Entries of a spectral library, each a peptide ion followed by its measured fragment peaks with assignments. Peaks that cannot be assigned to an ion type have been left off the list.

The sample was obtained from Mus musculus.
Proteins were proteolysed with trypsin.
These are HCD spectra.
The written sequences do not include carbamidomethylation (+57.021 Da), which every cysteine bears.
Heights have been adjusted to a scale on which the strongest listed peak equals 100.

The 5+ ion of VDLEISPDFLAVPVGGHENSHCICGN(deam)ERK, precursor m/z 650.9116
120.081 100 Imm-F
147.113 17 y1
169.133 51 int(VP-28)
185.092 12 int(SP)
185.128 15 int(LA)
197.128 21 int(VP)
201.123 10 int(IS)
213.087 23 int(PD)
215.103 15 b2
243.134 16 int(LE)
328.187 11 b3
358.161 14 int(DLE)
360.156 13 int(PDF)
427.217 11 int(EISP)
432.256 38 y3
457.229 22 b4
544.278 11 int(PDFLA)
570.313 17 b5
585.915 19 y15^3
604.305 10 y5
618.938 17 y16^3
657.345 10 b6
684.311 17 y18^3
764.336 24 y6
865.406 12 y23^3
869.426 15 b8
877.421 14 y7
878.367 69 y15^2
927.903 21 y16^2
976.429 85 y17^2
1016.493 27 b9
1037.449 14 y8
Posterior probability: 0.98

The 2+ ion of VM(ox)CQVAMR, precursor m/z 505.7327
101.071 6 Imm-Q
133.044 6 Imm-C(cam)
175.120 15 y1
183.114 13 b2-64
247.112 14 b2
289.098 7 int(CQ)
289.134 3 y2-17
306.161 9 y2
308.075 3 int(M(ox)C)
343.145 2 b3-64
360.172 4 y3-17
377.199 22 y3
382.683 4 y6^2
388.168 6 int(CQV)
407.144 2 b3
424.201 13 y7-64^2
436.134 2 int(M(ox)CQ)
447.688 2 y7-17^2
456.201 8 y7^2
459.204 3 int(CQVA)
473.736 17 parent-64^2
476.268 22 y4
535.204 2 b4
587.300 6 y5-17
604.327 26 y5
747.332 6 y6-17
764.359 100 y6
847.395 13 y7-64
911.396 9 y7
Posterior probability: 0.99